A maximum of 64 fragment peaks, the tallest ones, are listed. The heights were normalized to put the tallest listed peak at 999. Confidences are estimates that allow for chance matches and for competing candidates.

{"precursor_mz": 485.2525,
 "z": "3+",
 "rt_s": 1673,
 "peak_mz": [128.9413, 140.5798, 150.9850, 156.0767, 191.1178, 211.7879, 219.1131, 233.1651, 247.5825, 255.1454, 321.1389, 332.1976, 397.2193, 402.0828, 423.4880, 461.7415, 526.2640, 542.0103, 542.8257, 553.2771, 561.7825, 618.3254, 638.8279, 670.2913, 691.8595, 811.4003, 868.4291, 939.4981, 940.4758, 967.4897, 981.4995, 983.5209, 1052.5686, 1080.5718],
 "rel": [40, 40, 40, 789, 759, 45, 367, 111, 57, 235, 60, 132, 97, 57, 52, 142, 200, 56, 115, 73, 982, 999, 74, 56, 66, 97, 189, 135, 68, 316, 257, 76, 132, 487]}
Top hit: AFLAEERPDAVVH - secure
Formula: C65H100N18O20
Theoretical neutral mass: 1452.7361 Da
Error: -0.3 ppm
Protein match: NAD dependent epimerase/dehydratase family protein (FEAC_10160, A0A0D8FYD1)
Residues: 57-69
Protein's organism: Ferrimicrobium acidiphilum
Fragment assignments: 156.0767 y1, 191.1178 a2, 219.1131 b2, 255.1454 y2, 332.1976 b3, 397.2193 y7++, 461.7415 y8++, 526.2640 y9++, 561.7825 y10++, 618.3254 y11++, 691.8595 y12++

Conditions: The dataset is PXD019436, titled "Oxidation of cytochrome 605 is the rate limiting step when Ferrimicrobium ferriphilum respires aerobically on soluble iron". This one is from Ferrimicrobium acidiphilum DSM 19497. Proteolysis was carried out with trypsin. The instrument was Orbitrap Fusion, and the fragmentation method was HCD.